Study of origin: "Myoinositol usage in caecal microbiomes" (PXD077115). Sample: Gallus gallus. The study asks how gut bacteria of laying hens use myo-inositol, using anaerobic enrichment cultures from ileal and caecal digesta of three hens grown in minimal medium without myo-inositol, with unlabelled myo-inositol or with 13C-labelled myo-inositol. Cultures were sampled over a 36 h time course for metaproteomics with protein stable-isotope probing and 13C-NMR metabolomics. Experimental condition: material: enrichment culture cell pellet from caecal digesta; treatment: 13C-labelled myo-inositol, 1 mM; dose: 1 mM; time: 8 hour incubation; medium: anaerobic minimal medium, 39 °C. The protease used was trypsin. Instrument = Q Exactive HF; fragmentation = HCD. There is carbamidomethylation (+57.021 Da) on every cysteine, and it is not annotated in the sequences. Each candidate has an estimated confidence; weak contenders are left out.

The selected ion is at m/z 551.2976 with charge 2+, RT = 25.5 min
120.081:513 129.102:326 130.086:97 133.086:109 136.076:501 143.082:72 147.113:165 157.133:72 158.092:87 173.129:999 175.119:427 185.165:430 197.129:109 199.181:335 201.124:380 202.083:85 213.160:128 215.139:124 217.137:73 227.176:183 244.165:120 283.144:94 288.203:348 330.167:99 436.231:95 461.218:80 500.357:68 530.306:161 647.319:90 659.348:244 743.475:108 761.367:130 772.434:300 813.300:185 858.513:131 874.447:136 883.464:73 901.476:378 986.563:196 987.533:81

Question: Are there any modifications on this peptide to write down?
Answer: No.

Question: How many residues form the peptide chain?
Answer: It contains 10 residues.

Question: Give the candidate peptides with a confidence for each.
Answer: SLELENAGLR (very strong)

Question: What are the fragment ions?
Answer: a2 173.129 | y1 175.119 | b2 201.124 | y8 901.476 | y2 288.203 | y7 772.434 | y6 659.348 | y5 530.306 | b3 330.167 | y1-17 158.092 | y8-18 883.464
Probable co-eluting peptide: LLLNSVGCPK, 2+, precursor 550.81. Ions: y1 147.113 | b2 227.176 | y2 244.165 | y4 461.218 | y6 647.319 | y7 761.367 | y8 874.447 | y9 987.533